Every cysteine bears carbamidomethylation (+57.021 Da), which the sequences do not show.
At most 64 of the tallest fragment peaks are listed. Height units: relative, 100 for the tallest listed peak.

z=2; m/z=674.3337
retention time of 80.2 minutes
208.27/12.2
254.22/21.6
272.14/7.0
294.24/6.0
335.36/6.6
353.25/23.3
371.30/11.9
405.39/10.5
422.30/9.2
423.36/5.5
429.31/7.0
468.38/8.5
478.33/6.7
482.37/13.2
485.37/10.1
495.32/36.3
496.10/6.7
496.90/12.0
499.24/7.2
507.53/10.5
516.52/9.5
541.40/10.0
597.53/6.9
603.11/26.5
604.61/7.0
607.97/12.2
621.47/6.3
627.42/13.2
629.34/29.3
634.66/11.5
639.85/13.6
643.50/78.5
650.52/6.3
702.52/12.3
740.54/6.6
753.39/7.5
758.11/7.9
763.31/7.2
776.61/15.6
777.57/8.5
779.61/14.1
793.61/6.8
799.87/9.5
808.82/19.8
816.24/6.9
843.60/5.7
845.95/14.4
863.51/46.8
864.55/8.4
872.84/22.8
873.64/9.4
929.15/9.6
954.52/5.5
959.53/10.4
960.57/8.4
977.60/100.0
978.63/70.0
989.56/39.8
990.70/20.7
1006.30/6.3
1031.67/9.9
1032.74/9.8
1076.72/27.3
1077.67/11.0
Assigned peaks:
- 254.22: b2-H2O
- 272.14: b2
- 294.24: y2
- 353.25: b3-H2O
- 371.30: b3
- 468.38: b4-NH3
- 482.37: y4
- 485.37: b4
- 603.11: y10(2+)
- 629.34: y5
- 776.61: y6
- 777.57: y6 13C
- 863.51: y7
- 864.55: y7 13C
- 959.53: y8-H2O
- 977.60: y8
- 978.63: y8 13C
- 1076.72: y9
- 1077.67: y9 13C
Peptide call: [+27.9949]-DKVNSFFSTFK
Certainty: 0.90
Theoretical neutral mass: 1346.6507 Da | Protein: Apolipoprotein A-IV (APOA4, P06727) | Species: Homo sapiens

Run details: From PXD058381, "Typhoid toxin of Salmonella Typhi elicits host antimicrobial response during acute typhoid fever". This one is from Homo sapiens. Plasma immunodepleted of 14 abundant proteins (MARS-14), acetone precipitated, S-Trap trypsin digestion; nanoLC (125 min gradient, C18) on Orbitrap Elite, label-free quantification with MaxQuant. Sample details: material: blood plasma, immunodepleted of 14 abundant proteins. The digestion used trypsin. MS2 spectra: CID, acquired on LTQ Orbitrap Elite. Fragment tolerance: 0.5 m/z.